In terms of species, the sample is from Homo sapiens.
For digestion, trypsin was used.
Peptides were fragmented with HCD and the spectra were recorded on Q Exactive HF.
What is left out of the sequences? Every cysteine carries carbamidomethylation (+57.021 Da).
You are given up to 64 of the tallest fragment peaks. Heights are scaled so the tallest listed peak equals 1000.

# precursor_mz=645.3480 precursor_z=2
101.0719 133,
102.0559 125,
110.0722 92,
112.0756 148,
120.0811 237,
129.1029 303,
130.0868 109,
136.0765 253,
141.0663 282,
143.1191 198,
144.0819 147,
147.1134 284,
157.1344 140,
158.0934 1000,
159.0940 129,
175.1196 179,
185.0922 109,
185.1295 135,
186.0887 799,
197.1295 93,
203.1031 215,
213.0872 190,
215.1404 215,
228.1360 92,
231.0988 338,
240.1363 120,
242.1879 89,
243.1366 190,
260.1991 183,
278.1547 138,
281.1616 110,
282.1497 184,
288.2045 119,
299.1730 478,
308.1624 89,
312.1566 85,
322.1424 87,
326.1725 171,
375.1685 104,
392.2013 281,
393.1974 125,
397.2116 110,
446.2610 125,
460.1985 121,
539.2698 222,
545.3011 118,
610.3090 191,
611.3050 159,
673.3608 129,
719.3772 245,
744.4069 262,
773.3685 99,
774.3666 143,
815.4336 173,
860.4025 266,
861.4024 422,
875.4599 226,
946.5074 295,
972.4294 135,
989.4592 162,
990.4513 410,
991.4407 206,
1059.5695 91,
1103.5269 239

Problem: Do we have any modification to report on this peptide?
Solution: Yes. Mods: formylation on K5.

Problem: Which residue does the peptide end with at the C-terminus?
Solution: It is lysine (K).

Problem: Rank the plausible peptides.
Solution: ETIAK(+27.99)CIADLK
Match probability: 0.90

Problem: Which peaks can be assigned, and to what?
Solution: b2 = 231.0988 | y1-H2O = 129.1029 | y8 = 946.5074 | y1 = 147.1134 | y6 = 719.3772 | y7 = 875.4599 | a2 = 203.1031 | b2-H2O = 213.0872 | y2 = 260.1991 | b3-H2O = 326.1725 | a1 = 102.0559 | y4 = 446.2610 | b4-H2O = 397.2116 | y1-NH3 = 130.0868 | y2-H2O = 242.1879

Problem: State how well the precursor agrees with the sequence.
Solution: The m/z calculates to 645.3421, so the error is +9.1 ppm.

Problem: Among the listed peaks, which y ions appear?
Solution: y1, y2, y4, y6, y7 and y8.

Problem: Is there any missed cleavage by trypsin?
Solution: Missed sites: 0.